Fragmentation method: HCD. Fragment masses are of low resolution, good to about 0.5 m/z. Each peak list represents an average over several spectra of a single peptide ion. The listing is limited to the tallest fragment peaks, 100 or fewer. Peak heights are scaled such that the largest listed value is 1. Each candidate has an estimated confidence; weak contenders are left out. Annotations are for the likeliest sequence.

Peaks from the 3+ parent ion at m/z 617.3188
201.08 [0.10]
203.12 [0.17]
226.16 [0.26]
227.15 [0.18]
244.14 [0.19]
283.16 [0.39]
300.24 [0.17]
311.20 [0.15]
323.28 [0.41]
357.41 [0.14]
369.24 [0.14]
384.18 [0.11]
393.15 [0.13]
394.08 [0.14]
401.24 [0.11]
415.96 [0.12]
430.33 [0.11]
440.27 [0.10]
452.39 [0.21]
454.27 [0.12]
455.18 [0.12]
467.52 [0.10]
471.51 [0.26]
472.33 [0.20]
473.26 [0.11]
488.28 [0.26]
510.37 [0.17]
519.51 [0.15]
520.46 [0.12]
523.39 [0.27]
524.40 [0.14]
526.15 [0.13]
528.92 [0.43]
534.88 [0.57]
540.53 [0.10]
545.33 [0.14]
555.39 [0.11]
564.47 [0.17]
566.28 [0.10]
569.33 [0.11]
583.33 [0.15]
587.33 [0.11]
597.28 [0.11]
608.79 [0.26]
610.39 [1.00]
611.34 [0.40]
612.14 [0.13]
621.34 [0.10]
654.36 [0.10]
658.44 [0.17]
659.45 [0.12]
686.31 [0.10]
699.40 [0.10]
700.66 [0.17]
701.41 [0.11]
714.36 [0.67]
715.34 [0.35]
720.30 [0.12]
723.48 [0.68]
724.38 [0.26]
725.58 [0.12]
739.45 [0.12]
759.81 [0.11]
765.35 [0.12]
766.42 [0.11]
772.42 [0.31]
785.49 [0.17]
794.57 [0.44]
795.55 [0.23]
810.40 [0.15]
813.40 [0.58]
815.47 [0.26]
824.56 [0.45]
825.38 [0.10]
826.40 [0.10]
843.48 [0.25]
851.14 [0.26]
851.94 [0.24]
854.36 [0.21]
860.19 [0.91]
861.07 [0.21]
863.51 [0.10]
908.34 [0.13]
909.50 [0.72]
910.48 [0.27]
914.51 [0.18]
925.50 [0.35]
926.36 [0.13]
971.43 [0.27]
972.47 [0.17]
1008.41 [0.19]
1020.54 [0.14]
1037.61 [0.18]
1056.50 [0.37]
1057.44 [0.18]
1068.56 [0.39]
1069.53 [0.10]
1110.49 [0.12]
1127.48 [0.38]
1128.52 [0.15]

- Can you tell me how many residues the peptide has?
  17 residues long.

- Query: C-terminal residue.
  The residue is lysine (K).

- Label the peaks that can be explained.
  323.28 y3; 452.39 y4; 523.39 y5; 610.39 y6; 723.48 y7; 794.57 y8; 909.50 y9; 1037.61 y10; 519.51 y10(2+); 824.56 y15(2+); 860.19 y16(2+); 203.12 b2; 488.28 b4; 714.36 b6; 813.40 b7; 471.51 b8(2+); 1056.50 b9; 528.92 b9(2+); 1127.48 b10; 564.47 b10(2+); 611.34 y6 13C; 715.34 b6 13C; 724.38 y7 13C; 795.55 y8 13C; 910.48 y9 13C; 1057.44 b9 13C; 1128.52 b10 13C

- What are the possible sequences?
  MAERPEVQDALSAEGL[Label:13C(6)]K, probability 99%